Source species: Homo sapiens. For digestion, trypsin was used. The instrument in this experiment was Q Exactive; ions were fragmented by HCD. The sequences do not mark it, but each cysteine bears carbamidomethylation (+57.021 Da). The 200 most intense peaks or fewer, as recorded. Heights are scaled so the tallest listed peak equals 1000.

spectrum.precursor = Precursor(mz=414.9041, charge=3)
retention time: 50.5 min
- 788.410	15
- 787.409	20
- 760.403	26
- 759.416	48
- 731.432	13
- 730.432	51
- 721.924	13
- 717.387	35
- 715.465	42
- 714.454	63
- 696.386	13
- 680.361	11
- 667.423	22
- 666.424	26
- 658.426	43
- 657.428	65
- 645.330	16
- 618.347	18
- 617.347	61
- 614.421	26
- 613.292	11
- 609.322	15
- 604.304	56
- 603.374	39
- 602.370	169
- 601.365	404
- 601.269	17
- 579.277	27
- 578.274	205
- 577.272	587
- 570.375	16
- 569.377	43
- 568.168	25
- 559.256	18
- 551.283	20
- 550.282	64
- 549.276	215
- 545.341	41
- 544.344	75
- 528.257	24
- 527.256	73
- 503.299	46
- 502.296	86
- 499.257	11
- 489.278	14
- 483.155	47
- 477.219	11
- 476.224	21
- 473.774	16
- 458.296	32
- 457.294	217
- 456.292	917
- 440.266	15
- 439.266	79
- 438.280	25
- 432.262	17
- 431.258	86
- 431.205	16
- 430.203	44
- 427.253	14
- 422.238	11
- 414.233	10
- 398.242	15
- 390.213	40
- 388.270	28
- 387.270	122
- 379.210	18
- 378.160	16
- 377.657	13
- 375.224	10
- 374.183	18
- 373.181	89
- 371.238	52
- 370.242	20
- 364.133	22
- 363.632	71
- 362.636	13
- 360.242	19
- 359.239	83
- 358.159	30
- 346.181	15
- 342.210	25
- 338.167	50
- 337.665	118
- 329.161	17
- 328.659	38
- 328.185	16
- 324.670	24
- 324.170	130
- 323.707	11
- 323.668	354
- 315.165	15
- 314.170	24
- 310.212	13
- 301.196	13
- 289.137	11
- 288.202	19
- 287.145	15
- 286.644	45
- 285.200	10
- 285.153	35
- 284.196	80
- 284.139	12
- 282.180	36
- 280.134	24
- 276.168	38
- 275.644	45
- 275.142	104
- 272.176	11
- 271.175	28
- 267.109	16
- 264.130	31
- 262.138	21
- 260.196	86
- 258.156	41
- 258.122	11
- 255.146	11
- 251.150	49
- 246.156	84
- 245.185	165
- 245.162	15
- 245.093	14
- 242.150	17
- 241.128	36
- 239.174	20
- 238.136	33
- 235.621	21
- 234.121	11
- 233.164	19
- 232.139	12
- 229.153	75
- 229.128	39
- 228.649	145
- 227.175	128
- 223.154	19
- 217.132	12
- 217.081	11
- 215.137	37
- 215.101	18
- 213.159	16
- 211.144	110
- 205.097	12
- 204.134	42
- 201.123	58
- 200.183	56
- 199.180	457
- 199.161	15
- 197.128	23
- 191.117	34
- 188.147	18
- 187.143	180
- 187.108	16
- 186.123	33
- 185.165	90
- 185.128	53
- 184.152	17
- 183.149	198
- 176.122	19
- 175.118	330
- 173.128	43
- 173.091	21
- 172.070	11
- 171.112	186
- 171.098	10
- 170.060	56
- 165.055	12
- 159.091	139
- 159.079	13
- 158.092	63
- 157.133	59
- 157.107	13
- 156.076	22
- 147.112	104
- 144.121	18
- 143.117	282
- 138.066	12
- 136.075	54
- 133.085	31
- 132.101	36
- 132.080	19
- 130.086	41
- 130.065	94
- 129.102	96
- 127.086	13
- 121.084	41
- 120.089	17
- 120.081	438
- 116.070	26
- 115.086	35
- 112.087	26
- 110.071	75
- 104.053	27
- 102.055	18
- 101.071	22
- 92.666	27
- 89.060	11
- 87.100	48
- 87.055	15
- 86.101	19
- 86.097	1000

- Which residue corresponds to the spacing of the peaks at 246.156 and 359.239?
  Taking the difference yields 113.083, in agreement with leucine or isoleucine (L/I), residue mass 113.084.

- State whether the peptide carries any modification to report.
  Yes. To be listed: deamidation on N3.

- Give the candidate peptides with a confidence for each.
  TRN[Deamidated]GFPLPLAR
P(correct): 99%
Other candidates: n/a

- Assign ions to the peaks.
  [(86.10, "imm(L/I)"), (87.10, "imm(L/I) M+1"), (112.09, "imm(R-NH3)"), (120.08, "imm(F)"), (121.08, "imm(F) M+1"), (157.11, "y1-H2O"), (157.13, "int(LA-CO)"), (158.09, "y1-NH3"), (175.12, "y1"), (176.12, "y1 M+1"), (183.15, "int(PL-CO)"), (184.15, "int(PL-CO) M+1"), (185.13, "int(LA)"), (205.10, "int(GF)"), (211.14, "int(PL)"), (228.65, "y4++"), (229.13, "y2-NH3"), (229.15, "y4++ M+1"), (241.13, "b2-NH3"), (246.16, "y2"), (258.16, "b2"), (280.13, "b5-H2O++"), (282.18, "int(PLA)"), (289.14, "b5++"), (328.66, "b6-H2O++"), (329.16, "b6-H2O++ M+1"), (337.67, "b6++"), (338.17, "b6++ M+1"), (342.21, "y3-NH3"), (359.24, "y3"), (360.24, "y3 M+1"), (373.18, "b3"), (374.18, "b3 M+1"), (427.25, "y8-NH3++"), (430.20, "b4"), (431.21, "b4 M+1"), (438.28, "y4-H2O"), (439.27, "y4-NH3"), (440.27, "y4-NH3 M+1"), (456.29, "y4"), (457.29, "y4 M+1"), (458.30, "y4 M+2"), (476.22, "int(RN[Deamidated]GF)"), (549.28, "a5"), (550.28, "a5 M+1"), (551.28, "a5 M+2"), (559.26, "b5-H2O"), (569.38, "y5"), (570.38, "y5 M+1"), (577.27, "b5"), (578.27, "b5 M+1"), (579.28, "b5 M+2"), (666.42, "y6"), (667.42, "y6 M+1"), (759.42, "a7"), (787.41, "b7"), (788.41, "b7 M+1")]